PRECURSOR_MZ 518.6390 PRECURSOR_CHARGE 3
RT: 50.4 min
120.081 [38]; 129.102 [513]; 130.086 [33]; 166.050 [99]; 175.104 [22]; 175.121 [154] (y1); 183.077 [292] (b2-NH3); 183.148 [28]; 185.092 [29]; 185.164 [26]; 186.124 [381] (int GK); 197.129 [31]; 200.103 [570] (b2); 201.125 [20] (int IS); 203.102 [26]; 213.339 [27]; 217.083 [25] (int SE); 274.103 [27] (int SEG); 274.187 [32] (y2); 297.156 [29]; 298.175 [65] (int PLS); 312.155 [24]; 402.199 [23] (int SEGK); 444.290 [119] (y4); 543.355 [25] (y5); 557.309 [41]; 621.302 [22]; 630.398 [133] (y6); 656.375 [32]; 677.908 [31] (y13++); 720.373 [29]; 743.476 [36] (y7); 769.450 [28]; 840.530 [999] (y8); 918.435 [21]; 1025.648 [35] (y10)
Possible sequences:
- AQISEGKPLSVAVVR: 99%
Mods: none | Molecular formula: C68H120N20O21 | Error: +1.0 ppm | Bonds covered: 9 of 14 | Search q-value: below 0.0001 | Observed mass: 1552.895 Da | Order not shown by the fragments: A1-Q2, I3-E5, G6-K7, A12-V13

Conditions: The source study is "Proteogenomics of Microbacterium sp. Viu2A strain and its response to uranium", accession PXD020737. The sample was sourced from Microbacterium sp. The sample: strain: Viu2A. enzyme=trypsin. Acquired on Q Exactive HF.